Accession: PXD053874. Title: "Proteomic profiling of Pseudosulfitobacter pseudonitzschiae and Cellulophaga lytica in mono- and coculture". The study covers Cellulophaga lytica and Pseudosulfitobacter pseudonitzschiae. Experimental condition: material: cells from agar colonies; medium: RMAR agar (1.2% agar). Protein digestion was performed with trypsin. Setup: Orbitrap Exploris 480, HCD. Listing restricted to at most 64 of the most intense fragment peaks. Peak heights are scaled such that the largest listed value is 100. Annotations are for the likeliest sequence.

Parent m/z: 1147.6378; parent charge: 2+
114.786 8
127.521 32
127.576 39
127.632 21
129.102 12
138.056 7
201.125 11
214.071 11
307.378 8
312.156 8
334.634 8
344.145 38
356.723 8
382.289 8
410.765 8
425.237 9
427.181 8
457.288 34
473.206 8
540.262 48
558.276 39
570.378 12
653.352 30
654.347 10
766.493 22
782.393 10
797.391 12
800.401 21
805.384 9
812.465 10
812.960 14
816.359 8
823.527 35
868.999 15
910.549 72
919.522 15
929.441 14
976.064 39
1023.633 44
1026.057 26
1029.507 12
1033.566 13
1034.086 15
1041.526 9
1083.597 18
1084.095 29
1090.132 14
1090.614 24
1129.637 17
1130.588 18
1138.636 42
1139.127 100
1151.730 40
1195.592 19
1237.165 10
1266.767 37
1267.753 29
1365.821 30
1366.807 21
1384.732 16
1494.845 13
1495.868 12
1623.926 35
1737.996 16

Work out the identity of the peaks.
* 457.288 = y4
* 570.378 = y5 +I
* 766.493 = y7 +PV
* 823.527 = y8 +G
* 910.549 = y9 +S
* 1023.633 = y10 +L
* 1151.730 = y11 +K
* 1266.767 = y12 +D
* 1365.821 = y13 +V
* 1494.845 = y14 +E
* 1623.926 = y15 +E
* 812.465 = y15++
* 868.999 = y16++ +I
* 919.522 = y17++ +T
* 976.064 = y18++ +L
* 1033.566 = y19++ +D
* 1090.132 = y20++ +L
* 344.145 = b3 +DLD
* 558.276 = b5 +LT
* 800.401 = b7 +IE
* 929.441 = b8 +E
* 1384.732 = b12
* 1026.057 = b19++
* 129.102 = y1-H2O
* 540.262 = b5-H2O
* 653.352 = b6-H2O
* 782.393 = b7-H2O
* 201.125 = a2
* 1138.636 = parent-H2O++
* 1139.127 = parent-NH3++
* 812.960 = y15++ 13C

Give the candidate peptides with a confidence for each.
1) DLDLTIEEVDKLSGPVIGRPK 99%